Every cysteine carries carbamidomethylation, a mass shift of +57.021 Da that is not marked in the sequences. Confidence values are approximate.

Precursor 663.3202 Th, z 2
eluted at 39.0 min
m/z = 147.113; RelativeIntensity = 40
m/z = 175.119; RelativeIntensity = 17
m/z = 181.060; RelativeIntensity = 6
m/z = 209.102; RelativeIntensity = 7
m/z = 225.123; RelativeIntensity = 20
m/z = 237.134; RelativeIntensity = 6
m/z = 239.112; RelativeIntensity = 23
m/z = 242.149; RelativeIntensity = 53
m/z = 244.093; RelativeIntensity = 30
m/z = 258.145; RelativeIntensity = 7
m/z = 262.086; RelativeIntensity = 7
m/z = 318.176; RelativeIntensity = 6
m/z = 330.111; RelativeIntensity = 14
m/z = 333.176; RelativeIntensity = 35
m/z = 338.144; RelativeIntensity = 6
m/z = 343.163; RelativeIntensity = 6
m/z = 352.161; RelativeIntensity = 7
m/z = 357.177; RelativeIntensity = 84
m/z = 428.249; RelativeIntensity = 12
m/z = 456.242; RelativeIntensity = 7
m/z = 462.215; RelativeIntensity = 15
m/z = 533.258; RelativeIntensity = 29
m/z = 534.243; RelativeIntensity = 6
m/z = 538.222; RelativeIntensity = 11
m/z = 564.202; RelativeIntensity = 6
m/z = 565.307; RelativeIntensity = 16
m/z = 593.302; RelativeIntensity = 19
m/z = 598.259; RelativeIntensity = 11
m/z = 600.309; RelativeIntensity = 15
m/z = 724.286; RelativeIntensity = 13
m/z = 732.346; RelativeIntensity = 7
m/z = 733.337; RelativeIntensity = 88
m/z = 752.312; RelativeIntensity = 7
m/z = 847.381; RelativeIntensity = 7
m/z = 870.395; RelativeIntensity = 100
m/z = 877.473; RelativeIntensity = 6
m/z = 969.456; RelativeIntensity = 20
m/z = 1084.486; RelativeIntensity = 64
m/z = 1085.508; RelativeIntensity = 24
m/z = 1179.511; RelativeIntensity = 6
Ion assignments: y1 = 147.113; y3 = 333.176; y4 = 462.215; y5 = 533.258; y7 = 733.337; y8 = 870.395; y9 = 969.456; y10 = 1084.486; b2 = 242.149; b3 = 357.177; b4 = 456.242; b5 = 593.302; b11 = 1179.511; y2-H2O = 258.145; y10-NH3^2 = 534.243; y11-NH3^2 = 598.259; b2-NH3 = 225.123; b8-NH3 = 847.381; a4 = 428.249; a5 = 565.307; internal HA = 209.102; internal VH = 237.134; internal QD = 244.093; internal HAE = 338.144; internal QDV = 343.163; internal DVH = 352.161
Top candidate: LQDVHAEAEGEK
P(correct): 0.99
Chemical formula: C55H88N16O22 | Monoisotopic mass: 1324.6259 Da | Matched intensity: 81% | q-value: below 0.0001 | Protein: Interferon-induced protein with tetratricopeptide repeats 5 (IFIT5, Q13325) | Position in protein: 225-236 | Taxon: Homo sapiens

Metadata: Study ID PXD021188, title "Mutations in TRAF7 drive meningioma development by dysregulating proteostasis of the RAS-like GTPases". Derived from Homo sapiens. The study asks how loss of the E3 ubiquitin ligase TRAF7, mutated in meningioma, rewires the proteome of primary meningeal cells. These shotgun proteome runs likely compare TRAF7 knockdown (shTRAF7) with GFP control knockdown (shGFP), in triplicate. Experimental condition: material: primary meningeal cells; extract: tryptic digest, total proteome. Cleavage enzyme: trypsin. Spectra were acquired on Q Exactive HF.